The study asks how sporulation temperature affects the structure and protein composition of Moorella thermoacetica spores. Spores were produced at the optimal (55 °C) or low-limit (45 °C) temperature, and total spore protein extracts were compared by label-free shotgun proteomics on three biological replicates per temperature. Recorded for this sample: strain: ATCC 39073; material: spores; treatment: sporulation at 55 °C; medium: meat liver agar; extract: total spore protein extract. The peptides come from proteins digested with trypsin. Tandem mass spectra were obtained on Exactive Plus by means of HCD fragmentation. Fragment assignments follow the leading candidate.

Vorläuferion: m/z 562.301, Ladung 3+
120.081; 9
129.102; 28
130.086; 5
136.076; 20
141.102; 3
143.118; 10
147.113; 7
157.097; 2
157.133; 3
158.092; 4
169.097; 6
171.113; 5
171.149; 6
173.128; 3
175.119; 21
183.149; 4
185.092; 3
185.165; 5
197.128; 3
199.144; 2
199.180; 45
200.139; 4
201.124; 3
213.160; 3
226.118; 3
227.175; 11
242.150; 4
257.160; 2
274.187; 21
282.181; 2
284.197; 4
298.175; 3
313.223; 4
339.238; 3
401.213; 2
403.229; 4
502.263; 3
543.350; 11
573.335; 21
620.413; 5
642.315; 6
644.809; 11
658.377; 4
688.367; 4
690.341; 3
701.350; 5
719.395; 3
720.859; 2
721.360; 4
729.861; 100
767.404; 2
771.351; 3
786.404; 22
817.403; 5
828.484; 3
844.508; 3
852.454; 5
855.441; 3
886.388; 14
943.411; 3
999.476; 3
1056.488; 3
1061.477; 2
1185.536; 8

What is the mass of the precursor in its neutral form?
By the relation M = (m/z − 1.00728) × 3, M is 1683.881 Da.

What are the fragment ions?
{"int. LG-CO": 143.118, "y1-NH3": 158.092, "int. LG": 171.113, "y1": 175.119, "a2": 199.180, "b2": 227.175, "int. GIA": 242.150, "y2-NH3": 257.160, "y2": 274.187, "b3": 284.197, "y3": 403.229, "y5": 573.335, "y11²⁺": 644.809, "y6": 688.367, "y12²⁺": 701.350, "y13-H2O²⁺": 720.859, "y13-H2O²⁺ isotope": 721.360, "y13²⁺": 729.861, "y14²⁺": 786.404, "y7": 817.403, "y9": 1061.477}

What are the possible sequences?
#1 LLGIAREDEDGIEVR 0.99

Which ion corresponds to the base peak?
The ion y13²⁺ gives the peak at m/z 729.861; it corresponds to the last 13 residues (GIAREDEDGIEVR), charge 2+.

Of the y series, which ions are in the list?
y1, y2, y3, y5, y6, y7, y9, y11, y12, y13 and y14.

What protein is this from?
Homoserine dehydrogenase (Moth_1307, Q2RIW9), residues 249 to 263 (other genes whose proteins hold it: 1).

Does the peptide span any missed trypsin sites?
Yes; the enzyme missed 1, after R6.